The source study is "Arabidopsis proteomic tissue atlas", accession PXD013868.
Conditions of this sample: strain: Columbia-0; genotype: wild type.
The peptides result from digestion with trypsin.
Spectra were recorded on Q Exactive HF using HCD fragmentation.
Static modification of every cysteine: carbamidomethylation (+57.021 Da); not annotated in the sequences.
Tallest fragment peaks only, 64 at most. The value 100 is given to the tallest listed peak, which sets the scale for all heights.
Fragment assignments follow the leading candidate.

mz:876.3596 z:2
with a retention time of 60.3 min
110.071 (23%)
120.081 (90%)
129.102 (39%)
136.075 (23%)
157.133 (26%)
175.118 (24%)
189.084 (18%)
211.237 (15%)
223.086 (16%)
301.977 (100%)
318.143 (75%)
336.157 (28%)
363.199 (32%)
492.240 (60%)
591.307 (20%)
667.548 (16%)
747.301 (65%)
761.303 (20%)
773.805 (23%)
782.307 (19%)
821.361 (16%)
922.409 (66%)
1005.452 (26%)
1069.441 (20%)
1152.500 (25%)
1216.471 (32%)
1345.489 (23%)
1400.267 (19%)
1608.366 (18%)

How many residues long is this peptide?
Length: 15 residues.

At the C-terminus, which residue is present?
Arginine (R).

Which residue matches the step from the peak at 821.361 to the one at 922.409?
The gap amounts to 101.048; the matching residue is threonine (T) at residue mass 101.048.

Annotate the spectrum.
175.118 -> y1 +R | 363.199 -> y3 +TS | 492.240 -> y4 +E | 591.307 -> y5 +V | 821.361 -> y7 +DD | 922.409 -> y8 +T | 1069.441 -> y9 +M[+15.9949] | 1216.471 -> y10 +M[+15.9949] | 782.307 -> y13++ +FAE | 189.084 -> b2 +TS | 336.157 -> b3 +F | 773.805 -> y13-NH3++ | 318.143 -> b3-H2O | 120.081 -> Imm-F

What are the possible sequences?
TSFAEM[+15.9949]M[+15.9949]TDDVETSR (secure)

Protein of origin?
Fimbrin-5 (FIM5, Q9FKI0), residues 379 to 393 (other genes whose proteins hold it: 2).